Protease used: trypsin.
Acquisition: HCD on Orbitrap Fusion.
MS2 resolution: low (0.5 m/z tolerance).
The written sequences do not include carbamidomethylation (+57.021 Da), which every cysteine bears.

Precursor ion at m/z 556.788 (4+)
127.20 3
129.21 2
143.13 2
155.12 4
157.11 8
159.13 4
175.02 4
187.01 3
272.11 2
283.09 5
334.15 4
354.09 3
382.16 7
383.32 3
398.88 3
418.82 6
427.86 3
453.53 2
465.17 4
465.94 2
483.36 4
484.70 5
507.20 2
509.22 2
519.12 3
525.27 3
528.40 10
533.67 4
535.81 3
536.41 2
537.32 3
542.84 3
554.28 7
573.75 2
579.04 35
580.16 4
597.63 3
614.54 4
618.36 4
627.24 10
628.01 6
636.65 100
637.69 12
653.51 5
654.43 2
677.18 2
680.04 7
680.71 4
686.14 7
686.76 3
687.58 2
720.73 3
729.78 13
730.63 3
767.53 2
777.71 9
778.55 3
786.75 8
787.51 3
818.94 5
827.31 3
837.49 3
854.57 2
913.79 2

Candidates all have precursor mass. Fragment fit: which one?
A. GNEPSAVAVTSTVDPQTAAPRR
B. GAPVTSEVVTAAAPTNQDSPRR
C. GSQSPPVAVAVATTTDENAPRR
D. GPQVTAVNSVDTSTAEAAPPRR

D.

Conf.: near certain
Peak identities:
y1 +R	175.02
y4 +PPR	525.27
y10 2+	528.40
y11 2+ +T	579.04
y12 2+ +D	636.65
y14 2+ +SV	729.78
b2 +GP	155.12
b3 +Q	283.09
b4 +V	382.16
b6 +TA	554.28
y12-H2O 2+	627.24
b5-H2O	465.17
y15-H2O 2+ or y15-NH3 2+	777.71